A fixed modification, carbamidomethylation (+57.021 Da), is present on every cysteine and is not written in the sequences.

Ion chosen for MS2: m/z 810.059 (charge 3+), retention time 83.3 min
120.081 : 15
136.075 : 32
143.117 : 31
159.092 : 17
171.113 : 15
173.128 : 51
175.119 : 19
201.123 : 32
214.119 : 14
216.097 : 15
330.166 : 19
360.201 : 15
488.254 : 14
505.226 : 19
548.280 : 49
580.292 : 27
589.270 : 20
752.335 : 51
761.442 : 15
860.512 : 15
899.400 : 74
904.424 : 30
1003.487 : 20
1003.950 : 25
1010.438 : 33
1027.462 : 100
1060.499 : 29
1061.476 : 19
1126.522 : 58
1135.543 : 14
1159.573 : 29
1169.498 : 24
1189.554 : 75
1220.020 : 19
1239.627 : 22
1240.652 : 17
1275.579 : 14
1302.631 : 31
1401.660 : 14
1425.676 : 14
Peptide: KISCDVSNVGELVQFYNDANR
P(correct): 0.99
Share of listed intensity explained: 66%
Backbone bonds with an ion: 11 of 20
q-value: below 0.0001
From protein: DNA topoisomerase I (TGME49_234360, S8F040)
Position in protein: 711-731
Observed mass: 2427.155 Da
Labelled peaks:
y1	175.12
y3	360.20
y5	589.27
y6	752.34
y7	899.40
y8	1027.46
y9	1126.52
y10	1239.63
y12	1425.68
b8	904.42
b9	1003.49
b10	1060.50
b11	1189.55
b12	1302.63
y8-NH3	1010.44
y8-H2O^2	505.23
internal IS-CO	173.13
internal IS	201.12
internal NV	214.12
Imm-F	120.08
Imm-Y	136.08

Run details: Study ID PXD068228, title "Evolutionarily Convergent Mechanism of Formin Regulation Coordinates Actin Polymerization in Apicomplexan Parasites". The biological material was derived from Toxoplasma gondii ME49. Sample details: strain: ME49; extract: in-gel tryptic digest. The proteins underwent trypsin digestion. Instrument: Orbitrap Eclipse.